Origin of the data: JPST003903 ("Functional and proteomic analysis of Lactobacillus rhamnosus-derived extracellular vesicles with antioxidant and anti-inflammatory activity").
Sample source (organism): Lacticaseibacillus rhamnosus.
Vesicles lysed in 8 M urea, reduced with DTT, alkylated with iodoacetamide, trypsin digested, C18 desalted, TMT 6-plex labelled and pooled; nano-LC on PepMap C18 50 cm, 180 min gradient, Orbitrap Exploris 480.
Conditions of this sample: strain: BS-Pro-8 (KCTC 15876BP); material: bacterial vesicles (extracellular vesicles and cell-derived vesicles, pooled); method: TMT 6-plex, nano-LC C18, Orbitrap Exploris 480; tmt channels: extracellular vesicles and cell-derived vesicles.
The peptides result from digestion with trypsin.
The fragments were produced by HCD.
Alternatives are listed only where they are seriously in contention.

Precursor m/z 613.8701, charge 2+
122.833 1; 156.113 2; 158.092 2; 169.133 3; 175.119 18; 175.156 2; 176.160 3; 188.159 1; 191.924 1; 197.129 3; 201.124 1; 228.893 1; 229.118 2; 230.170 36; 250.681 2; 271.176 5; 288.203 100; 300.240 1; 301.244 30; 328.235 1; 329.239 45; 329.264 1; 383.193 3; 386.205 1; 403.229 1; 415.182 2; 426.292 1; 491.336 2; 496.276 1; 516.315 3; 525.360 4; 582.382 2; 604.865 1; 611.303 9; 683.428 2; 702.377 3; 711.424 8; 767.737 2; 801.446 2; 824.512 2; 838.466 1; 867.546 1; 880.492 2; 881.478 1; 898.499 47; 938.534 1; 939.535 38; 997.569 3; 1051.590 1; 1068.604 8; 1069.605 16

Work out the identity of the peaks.
175.119 [y1 +R]; 288.203 [y2 +I]; 403.229 [y3 +D]; 516.315 [y4 +L]; 702.377 [y6 +GE]; 801.446 [y7 +V]; 898.499 [y8 +P]; 329.239 [b1 +[+229.1629]-V]; 426.292 [b2 +P]; 525.360 [b3 +V]; 582.382 [b4 +G]; 711.424 [b5 +E]; 824.512 [b6 +L]; 939.535 [b7 +D]; 158.092 [y1-NH3]; 271.176 [y2-NH3]; 386.205 [y3-NH3]; 880.492 [y8-H2O]; 881.478 [y8-NH3]; 301.244 [a1]; 683.428 [a5]; 604.865 [precursor-H2O++]; 169.133 [int. PV-CO]; 197.129 [int. PV]; 201.124 [int. LD-CO]; 229.118 [int. LD]; 383.193 [int. PVGE]; 415.182 [int. GELD]; 496.276 [int. PVGEL]; 611.303 [int. PVGELD]; 230.170 [intact tag]

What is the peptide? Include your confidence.
[+229.1629]-VPVGELDIR, 0.99

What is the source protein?
Bifunctional protein PyrR (pyrR, A0A0D6UDR4), residues 62 to 70.

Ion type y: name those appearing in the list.
y1, y2, y3, y4, y6, y7 and y8.